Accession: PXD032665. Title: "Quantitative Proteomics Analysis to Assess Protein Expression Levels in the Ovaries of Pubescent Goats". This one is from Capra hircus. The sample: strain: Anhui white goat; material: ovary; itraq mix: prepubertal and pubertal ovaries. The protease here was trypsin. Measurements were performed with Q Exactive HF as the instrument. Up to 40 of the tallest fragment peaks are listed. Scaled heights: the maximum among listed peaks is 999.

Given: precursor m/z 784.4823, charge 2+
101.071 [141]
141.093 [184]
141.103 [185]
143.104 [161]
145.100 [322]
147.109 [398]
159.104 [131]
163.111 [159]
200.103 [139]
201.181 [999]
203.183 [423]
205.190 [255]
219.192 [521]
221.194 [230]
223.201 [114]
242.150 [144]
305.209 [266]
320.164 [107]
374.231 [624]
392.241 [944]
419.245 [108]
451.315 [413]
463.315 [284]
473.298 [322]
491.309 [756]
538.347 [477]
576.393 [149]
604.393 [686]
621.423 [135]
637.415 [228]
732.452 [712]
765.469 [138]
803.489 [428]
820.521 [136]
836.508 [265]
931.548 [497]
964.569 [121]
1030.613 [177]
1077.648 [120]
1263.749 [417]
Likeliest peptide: (itraq8)-SVLQAQVSK(itraq8) 99%
Formula: C55[13C]14H122N18[15N]2O20
Explained intensity: 62%
Cleavages seen: 8 of 8
Observed mass: 1566.950 Da
Residues whose order the peaks leave open: none
Interpreted peaks:
101.071	imm. Q
200.103	internal QA
242.150	internal LQ
305.209	whole tag
374.231	y4-18^2
392.241	b1
451.315	y1
463.315	a2
473.298	b2-18
491.309	b2
538.347	y2
576.393	a3
604.393	b3
637.415	y3
732.452	b4
765.469	y4
803.489	b5
836.508	y5
931.548	b6
964.569	y6
1030.613	b7
1077.648	y7